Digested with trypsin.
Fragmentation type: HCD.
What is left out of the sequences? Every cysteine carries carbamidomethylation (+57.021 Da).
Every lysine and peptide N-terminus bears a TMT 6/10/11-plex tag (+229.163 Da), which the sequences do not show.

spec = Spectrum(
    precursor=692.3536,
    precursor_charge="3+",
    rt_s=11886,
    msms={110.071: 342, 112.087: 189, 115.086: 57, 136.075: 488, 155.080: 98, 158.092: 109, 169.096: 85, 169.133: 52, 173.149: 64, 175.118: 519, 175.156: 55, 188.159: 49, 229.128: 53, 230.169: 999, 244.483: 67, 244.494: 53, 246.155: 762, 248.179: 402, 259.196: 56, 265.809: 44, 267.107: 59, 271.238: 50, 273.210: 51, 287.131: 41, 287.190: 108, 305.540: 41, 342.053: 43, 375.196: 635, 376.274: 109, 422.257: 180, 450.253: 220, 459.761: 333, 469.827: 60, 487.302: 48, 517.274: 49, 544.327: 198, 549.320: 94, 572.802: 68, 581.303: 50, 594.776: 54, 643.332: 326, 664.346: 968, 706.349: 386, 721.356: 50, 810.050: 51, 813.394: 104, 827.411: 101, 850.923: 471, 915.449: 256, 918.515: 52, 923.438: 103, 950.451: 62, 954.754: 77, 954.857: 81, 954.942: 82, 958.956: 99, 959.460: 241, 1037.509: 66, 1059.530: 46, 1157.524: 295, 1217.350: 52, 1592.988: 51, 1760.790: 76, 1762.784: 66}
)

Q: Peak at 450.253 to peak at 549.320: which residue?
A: The distance between the peaks is 99.067, which fits the residue mass of valine (V), 99.068.

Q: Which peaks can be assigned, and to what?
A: 112.087 Imm-R-NH3 | 136.075 Imm-Y | 158.092 y1-NH3 | 175.118 y1 | 229.128 y2-NH3 | 230.169 intact tag | 246.155 y2 | 259.196 a1 | 287.190 b1 | 375.196 y3 | 422.257 a2 | 450.253 b2 | 459.761 y6^2 | 517.274 y7^2 | 544.327 internal DKA | 549.320 b3 | 581.303 y8^2 | 664.346 b4 | 706.349 y10^2 | 813.394 y12^2 | 827.411 b5 | 850.923 b11^2 | 915.449 b12^2 | 918.515 y6 | 1157.524 b8

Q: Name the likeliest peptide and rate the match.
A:
1. GYVDYSQDKADEAR, probability 99%

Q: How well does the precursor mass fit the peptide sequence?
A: Theoretical m/z = 692.3530, thus error = +0.8 ppm.

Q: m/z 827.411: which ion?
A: m/z 827.411: b5, the first 5 residues (GYVDY), charge 1+.

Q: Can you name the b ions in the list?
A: b1, b2, b3, b4, b5, b8, b11 and b12.

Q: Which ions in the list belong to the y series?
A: y1, y2, y3, y6, y7, y8, y10 and y12.